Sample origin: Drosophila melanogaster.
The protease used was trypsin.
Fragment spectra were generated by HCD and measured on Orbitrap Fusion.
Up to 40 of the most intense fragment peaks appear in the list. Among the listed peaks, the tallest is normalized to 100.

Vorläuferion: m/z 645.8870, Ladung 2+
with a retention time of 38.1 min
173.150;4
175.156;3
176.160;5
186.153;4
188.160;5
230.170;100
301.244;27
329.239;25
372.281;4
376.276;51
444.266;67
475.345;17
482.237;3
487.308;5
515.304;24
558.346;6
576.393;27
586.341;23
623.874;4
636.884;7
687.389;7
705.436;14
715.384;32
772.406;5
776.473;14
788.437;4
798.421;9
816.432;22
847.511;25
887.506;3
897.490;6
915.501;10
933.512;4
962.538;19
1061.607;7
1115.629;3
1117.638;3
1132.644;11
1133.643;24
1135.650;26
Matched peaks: 230.170 whole tag; 444.266 b2; 376.276 y1; 715.384 b5; 301.244 a1; 576.393 y3; 329.239 b1; 847.511 y6; 515.304 b3; 586.341 b4; 816.432 b6; 962.538 y7; 475.345 y2; 705.436 y4; 776.473 y5; 915.501 b7; 798.421 b6-H2O; 687.389 a5; 636.884 p-H2O 2+; 897.490 b7-H2O; 558.346 a4; 487.308 a3; 788.437 a6; 887.506 a7
Ranked matches:
- (+229.16)-VDAAETVK(+229.16): very strong, 99%
PTMs: a TMT 6/10/11-plex tag on the N-terminus and a TMT 6/10/11-plex tag on K8
Theoretical neutral mass: 1289.7597 Da
Precursor mass error: -0.2 ppm
Explained intensity: 83%
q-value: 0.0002
From protein: cAMP-dependent protein kinase catalytic subunit 1 (Pka-C1, P12370)
Location: 12-19
Organism: Drosophila melanogaster
Neutral mass: 1289.759 Da
Order not fixed by the main ion series: none